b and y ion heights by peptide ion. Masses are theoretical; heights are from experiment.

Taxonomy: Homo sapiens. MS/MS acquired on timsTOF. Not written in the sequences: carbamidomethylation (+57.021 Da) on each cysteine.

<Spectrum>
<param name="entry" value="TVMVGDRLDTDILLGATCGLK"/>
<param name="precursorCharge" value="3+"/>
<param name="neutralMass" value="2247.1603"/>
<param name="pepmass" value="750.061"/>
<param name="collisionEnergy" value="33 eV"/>
<mz>317.218 332.164 410.223 431.232 466.765 477.249 544.774 578.297 580.821 602.287 603.281 631.345 649.334 658.829 706.355 715.371 771.913 800.424 819.439 835.943 872.466 880.964 886.467 909.475 932.523 959.009 987.493 1024.529 1045.607 1088.541 1203.567 1316.651 1376.709 1429.736</mz>
<abundance>0.24 0.27 0.23 0.25 0.34 0.15 0.39 0.29 0.28 0.94 0.29 0.34 0.40 1.00 0.69 0.36 0.40 0.18 0.55 0.35 0.50 0.26 0.09 0.55 0.29 0.49 0.19 0.89 0.24 0.12 0.12 0.27 0.21 0.17</abundance>
<assignment>"y3" "b3" "y8^2+" "b4" "y9^2+" "y4" "b10^2+" "y5" "y11^2+" "b11^2+" "b6" "y12^2+" "y6" "b12^2+" "y7" "b13^2+" "b14^2+" "b15^2+" "y8" "b16^2+" "b8" "y16^2+" "b17^2+" "y17^2+" "y9" "y18^2+" "b9" "y19^2+" "y10" "b10" "b11" "b12" "y13" "b13"</assignment>
</Spectrum>

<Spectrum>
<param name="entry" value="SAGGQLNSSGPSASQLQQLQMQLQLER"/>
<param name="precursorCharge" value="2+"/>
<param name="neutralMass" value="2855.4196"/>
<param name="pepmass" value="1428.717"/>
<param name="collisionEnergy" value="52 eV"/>
<mz>304.162 401.178 417.246 786.447 859.390 917.487 1045.546 1114.512 1158.630 1201.544</mz>
<abundance>0.73 0.42 1.00 0.65 0.30 0.54 0.38 0.68 0.60 0.76</abundance>
<assignment>"y2" "b5" "y3" "y6" "b10" "y7" "y8" "b13" "y9" "b14"</assignment>
</Spectrum>

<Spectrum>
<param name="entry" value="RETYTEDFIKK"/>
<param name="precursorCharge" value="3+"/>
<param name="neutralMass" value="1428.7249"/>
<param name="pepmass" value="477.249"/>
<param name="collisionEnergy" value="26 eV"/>
<mz>275.208 286.151 325.697 387.199 388.292 390.219 390.680 440.742 522.274 535.360 550.262 578.269 650.387 651.310 779.430 780.352 880.477 895.379 1042.448 1043.541 1155.532</mz>
<abundance>0.38 0.13 0.59 1.00 0.23 0.33 0.19 0.54 0.34 0.26 0.81 0.14 0.83 0.27 0.31 0.13 0.10 0.15 0.22 0.12 0.13</abundance>
<assignment>"y2" "b2" "y5^2+" "b3" "y3" "y6^2+" "b6^2+" "y7^2+" "y8^2+" "y4" "b4" "b9^2+" "y5" "b5" "y6" "b6" "y7" "b7" "b8" "y8" "b9"</assignment>
</Spectrum>

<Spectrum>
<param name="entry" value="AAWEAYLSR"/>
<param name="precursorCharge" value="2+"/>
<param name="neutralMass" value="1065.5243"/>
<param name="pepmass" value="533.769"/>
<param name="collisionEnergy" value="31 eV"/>
<mz>262.151 329.161 375.235 458.203 529.241 538.298 609.336 692.304 738.378 805.388 924.457 995.495</mz>
<abundance>0.11 0.37 0.18 0.16 0.10 0.29 0.63 0.13 1.00 0.18 0.19 0.15</abundance>
<assignment>"y2" "b3" "y3" "b4" "b5" "y4" "y5" "b6" "y6" "b7" "y7" "y8"</assignment>
</Spectrum>

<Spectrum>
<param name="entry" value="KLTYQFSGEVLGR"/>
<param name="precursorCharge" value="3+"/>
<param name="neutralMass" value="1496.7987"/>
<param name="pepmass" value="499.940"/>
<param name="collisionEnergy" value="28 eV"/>
<mz>232.140 242.186 343.234 345.224 444.293 506.297 527.764 573.336 630.357 634.356 717.389 781.424 864.457 868.456 925.478 992.516 1054.520 1153.589</mz>
<abundance>0.60 0.58 0.69 0.52 0.49 0.49 0.68 0.47 0.48 0.55 1.00 0.41 0.41 0.38 0.25 0.28 0.49 0.48</abundance>
<assignment>"y2" "b2" "b3" "y3" "y4" "b4" "b9^2+" "y5" "y6" "b5" "y7" "b6" "y8" "b7" "b8" "y9" "b9" "b10"</assignment>
</Spectrum>

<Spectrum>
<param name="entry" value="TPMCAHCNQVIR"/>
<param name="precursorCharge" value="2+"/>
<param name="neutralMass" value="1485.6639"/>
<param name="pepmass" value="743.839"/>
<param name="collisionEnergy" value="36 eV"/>
<mz>288.203 387.271 490.179 515.330 561.216 629.373 698.275 789.404 926.463 997.500 1157.530 1199.475 1312.560</mz>
<abundance>0.72 0.33 1.00 0.72 0.59 0.92 0.46 0.72 0.50 0.47 0.40 0.39 0.56</abundance>
<assignment>"y2" "y3" "b4" "y4" "b5" "y5" "b6" "y6" "y7" "y8" "y9" "b10" "b11"</assignment>
</Spectrum>

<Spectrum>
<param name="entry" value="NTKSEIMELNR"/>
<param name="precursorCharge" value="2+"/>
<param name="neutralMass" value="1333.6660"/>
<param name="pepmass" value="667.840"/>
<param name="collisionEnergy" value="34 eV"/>
<mz>216.098 531.289 560.267 804.392 933.435 1119.583</mz>
<abundance>0.46 0.25 0.94 1.00 0.89 0.18</abundance>
<assignment>"b2" "y4" "b5" "b7" "b8" "y9"</assignment>
</Spectrum>

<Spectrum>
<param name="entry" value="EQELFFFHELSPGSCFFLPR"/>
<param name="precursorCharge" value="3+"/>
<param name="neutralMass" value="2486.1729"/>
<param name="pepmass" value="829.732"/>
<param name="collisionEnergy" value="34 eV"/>
<mz>258.108 272.172 385.256 387.151 420.215 500.235 532.324 540.768 584.284 604.275 647.304 660.817 679.393 704.333 705.348 773.877 781.370 794.372 824.886 839.423 847.411 904.901 920.946 926.455 941.440 983.477 994.480 1051.022 1051.969 1078.499 1080.530 1108.511 1115.543 1167.562 1280.646 1320.626 1407.658 1409.688</mz>
<abundance>0.35 0.43 0.29 0.31 0.36 0.35 0.33 1.00 0.49 0.33 0.30 0.46 0.79 0.68 0.64 0.38 0.43 0.18 0.26 0.22 0.26 0.69 0.25 0.29 0.31 0.22 0.33 0.20 0.34 0.24 0.29 0.46 0.52 0.43 0.12 0.15 0.36 0.17</abundance>
<assignment>"b2" "y2" "y3" "b3" "y6^2+" "b4" "y4" "y9^2+" "y10^2+" "b9^2+" "b5" "b10^2+" "y5" "b11^2+" "y12^2+" "y13^2+" "b13^2+" "b6" "b14^2+" "y6" "y14^2+" "b15^2+" "y15^2+" "y7" "b7" "y8" "y16^2+" "y17^2+" "b17^2+" "b8" "y9" "b18^2+" "y18^2+" "y10" "y11" "b10" "b11" "y12"</assignment>
</Spectrum>

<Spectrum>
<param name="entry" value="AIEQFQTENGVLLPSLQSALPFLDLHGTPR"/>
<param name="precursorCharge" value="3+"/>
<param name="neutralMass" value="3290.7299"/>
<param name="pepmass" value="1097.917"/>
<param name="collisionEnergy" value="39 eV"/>
<mz>314.171 430.241 442.230 454.751 567.300 576.812 589.298 633.354 680.384 712.388 717.357 776.418 795.411 818.404 925.002 947.447 981.544 1038.086 1055.563 1061.490 1087.620 1152.616 1173.152 1217.580 1237.674 1265.700 1288.198 1330.664 1352.227 1425.761 1443.748 1559.316</mz>
<abundance>0.82 0.34 0.91 0.55 0.66 0.53 0.35 0.84 0.58 0.82 0.88 0.50 0.58 0.83 0.72 1.00 0.41 0.73 0.37 0.53 0.74 0.22 0.52 0.25 0.59 0.37 0.46 0.32 0.74 0.64 0.35 0.30</abundance>
<assignment>"b3" "y4" "b4" "y8^2+" "y5" "y10^2+" "b5" "y11^2+" "y6" "y13^2+" "b6" "y14^2+" "y7" "b7" "y17^2+" "b8" "y18^2+" "y19^2+" "y9" "b9" "y20^2+" "y10" "y22^2+" "b11" "y23^2+" "y11" "y24^2+" "b12" "y25^2+" "y26^2+" "b13" "b29^2+"</assignment>
</Spectrum>

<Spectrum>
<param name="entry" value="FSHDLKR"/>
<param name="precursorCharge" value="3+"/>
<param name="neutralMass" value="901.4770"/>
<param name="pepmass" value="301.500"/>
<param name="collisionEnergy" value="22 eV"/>
<mz>266.166 303.214 334.696 372.167 378.212 416.298 487.194 531.325 668.384</mz>
<abundance>0.23 0.32 0.44 0.23 0.55 0.45 0.17 1.00 0.21</abundance>
<assignment>"y4^2+" "y2" "y5^2+" "b3" "y6^2+" "y3" "b4" "y4" "y5"</assignment>
</Spectrum>

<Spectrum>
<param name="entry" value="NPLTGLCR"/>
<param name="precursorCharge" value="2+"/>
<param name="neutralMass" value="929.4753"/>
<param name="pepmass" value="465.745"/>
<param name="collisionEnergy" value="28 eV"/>
<mz>212.103 426.235 448.234 505.255 596.340 606.303 719.387 756.371 816.440</mz>
<abundance>1.00 0.30 0.22 0.51 0.71 0.75 0.41 0.43 0.28</abundance>
<assignment>"b2" "b4" "y3" "y4" "b6" "y5" "y6" "b7" "y7"</assignment>
</Spectrum>

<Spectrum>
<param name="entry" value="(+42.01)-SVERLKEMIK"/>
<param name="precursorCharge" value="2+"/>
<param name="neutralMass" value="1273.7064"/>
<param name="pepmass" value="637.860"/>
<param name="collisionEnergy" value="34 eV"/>
<mz>260.197 358.161 520.280 755.441 884.484 917.560 1015.524 1128.608 1145.671</mz>
<abundance>0.57 0.60 0.71 1.00 0.47 0.63 0.59 0.60 0.48</abundance>
<assignment>"y2" "b3" "y4" "b6" "b7" "y7" "b8" "b9" "y9"</assignment>
</Spectrum>

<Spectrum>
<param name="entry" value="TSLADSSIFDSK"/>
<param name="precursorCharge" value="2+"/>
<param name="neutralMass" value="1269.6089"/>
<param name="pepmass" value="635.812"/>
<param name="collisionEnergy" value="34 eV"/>
<mz>349.172 496.240 609.324 783.388 898.415 969.452 1169.568</mz>
<abundance>0.58 1.00 0.30 0.38 0.55 0.81 0.77</abundance>
<assignment>"y3" "y4" "y5" "y7" "y8" "y9" "y11"</assignment>
</Spectrum>

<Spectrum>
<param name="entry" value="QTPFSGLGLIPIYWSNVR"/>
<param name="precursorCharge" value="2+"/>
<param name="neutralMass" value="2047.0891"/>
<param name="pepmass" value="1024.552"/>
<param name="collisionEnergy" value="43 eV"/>
<mz>475.262 561.267 661.342 731.372 788.394 824.405 901.478 1014.562 1034.542 1147.626 1224.699 1260.710 1317.731 1387.762 1430.815 1487.837 1574.869 1660.873</mz>
<abundance>1.00 0.98 0.71 0.57 0.64 0.46 0.69 0.54 0.48 0.48 0.54 0.28 0.50 0.29 0.91 0.34 0.49 0.24</abundance>
<assignment>"y4" "b5" "y5" "b7" "b8" "y6" "b9" "b10" "y8" "y9" "b12" "y10" "y11" "b13" "y12" "y13" "y14" "b15"</assignment>
</Spectrum>